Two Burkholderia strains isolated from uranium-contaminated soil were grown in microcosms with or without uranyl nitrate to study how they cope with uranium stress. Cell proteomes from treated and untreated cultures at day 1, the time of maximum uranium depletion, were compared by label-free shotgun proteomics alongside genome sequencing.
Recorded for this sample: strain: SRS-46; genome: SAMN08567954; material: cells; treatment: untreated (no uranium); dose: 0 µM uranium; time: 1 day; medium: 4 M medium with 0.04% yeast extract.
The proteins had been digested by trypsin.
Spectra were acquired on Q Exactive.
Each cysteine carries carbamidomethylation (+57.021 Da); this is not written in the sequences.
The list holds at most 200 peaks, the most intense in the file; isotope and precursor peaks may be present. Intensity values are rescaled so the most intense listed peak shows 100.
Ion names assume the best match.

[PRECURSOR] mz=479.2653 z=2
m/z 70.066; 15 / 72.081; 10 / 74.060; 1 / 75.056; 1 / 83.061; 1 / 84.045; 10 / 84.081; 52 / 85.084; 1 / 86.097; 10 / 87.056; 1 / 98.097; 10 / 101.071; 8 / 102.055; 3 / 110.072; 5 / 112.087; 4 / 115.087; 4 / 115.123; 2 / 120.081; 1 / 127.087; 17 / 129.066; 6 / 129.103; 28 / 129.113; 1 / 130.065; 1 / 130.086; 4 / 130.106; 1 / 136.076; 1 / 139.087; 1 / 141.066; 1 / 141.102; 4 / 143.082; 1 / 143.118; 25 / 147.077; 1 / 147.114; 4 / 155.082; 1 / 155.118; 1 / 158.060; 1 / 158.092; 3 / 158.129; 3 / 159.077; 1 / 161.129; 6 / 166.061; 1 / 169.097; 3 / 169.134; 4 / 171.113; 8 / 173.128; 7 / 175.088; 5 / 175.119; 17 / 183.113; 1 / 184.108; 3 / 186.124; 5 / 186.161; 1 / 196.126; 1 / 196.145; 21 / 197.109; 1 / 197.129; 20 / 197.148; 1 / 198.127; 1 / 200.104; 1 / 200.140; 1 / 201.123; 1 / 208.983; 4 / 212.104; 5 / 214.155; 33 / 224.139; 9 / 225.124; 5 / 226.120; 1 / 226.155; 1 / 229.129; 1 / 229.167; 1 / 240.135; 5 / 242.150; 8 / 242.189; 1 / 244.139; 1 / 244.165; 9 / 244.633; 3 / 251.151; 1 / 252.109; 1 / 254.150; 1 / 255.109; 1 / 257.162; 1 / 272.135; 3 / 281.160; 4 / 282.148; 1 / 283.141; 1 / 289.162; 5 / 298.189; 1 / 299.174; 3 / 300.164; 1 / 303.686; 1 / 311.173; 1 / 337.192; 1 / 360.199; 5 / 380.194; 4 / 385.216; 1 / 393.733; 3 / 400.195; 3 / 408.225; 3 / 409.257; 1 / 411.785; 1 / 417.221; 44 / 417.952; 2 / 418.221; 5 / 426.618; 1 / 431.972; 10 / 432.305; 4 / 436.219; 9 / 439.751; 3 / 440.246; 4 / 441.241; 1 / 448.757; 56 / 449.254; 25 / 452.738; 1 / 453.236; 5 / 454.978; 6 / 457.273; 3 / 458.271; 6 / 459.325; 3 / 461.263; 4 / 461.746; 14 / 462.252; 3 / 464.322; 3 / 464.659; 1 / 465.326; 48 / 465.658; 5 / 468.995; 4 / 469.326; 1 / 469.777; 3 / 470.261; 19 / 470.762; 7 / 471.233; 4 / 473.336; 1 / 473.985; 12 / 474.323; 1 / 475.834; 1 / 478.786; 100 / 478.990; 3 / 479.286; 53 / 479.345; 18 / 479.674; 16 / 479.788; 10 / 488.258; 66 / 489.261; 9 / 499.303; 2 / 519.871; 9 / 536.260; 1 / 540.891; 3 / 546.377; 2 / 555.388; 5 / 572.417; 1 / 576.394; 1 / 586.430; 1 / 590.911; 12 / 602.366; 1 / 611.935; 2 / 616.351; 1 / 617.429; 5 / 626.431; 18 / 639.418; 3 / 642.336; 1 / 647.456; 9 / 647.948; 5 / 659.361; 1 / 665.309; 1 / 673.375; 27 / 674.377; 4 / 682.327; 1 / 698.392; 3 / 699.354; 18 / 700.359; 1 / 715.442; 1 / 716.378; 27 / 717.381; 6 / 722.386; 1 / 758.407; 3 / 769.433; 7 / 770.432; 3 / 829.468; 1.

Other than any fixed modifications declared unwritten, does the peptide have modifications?
Yes. Modification(s): carbamylation on K4.

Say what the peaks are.
y_1 +R (175.12) | y_2 +N (289.16) | y_3 +A (360.20) | y_4 +G (417.22) | y_5 +A (488.26) | y_5++ (244.63) | y_6 +K[Carbamyl] (659.36) | y_7 +G (716.38) | y_8 +I (829.47) | b_2 +QI (242.15) | b_3 +G (299.17) | y_1-NH3 (158.09) | y_2-NH3 (272.14) | y_4-NH3 (400.20) | y_5-NH3 (471.23) | y_6-NH3 (642.34) | y_7-NH3 (699.35) | b_2-H2O (224.14) | b_2-NH3 (225.12) | b_3-H2O (281.16) | b_3-NH3 (282.15) | a_1 (101.07) | a_2 (214.16) | precursor-H2O++ (470.26) | internal-AGA (200.10) | Imm-Q-NH3 (84.05) | Imm-L/I (86.10) | Imm-N (87.06) | Imm-R-NH3 (112.09) | Imm-R (129.11) | y_4 13C (418.22) | precursor-H2O++ 13C (470.76) | y_5 13C (489.26) | y_7-NH3 13C (700.36) | y_7 13C (717.38)

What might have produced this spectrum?
  QIGK[Carbamyl]AGANR [probable, 90%]

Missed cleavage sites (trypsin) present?
The peptide contains none.

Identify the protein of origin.
Large ribosomal subunit protein uL2 (rplB, A0AA88ZB59, Burkholderia cepacia), residues 204 to 212; number of other genes with the same peptide: 1.

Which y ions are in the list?
y1, y2, y3, y4, y5, y6, y7 and y8.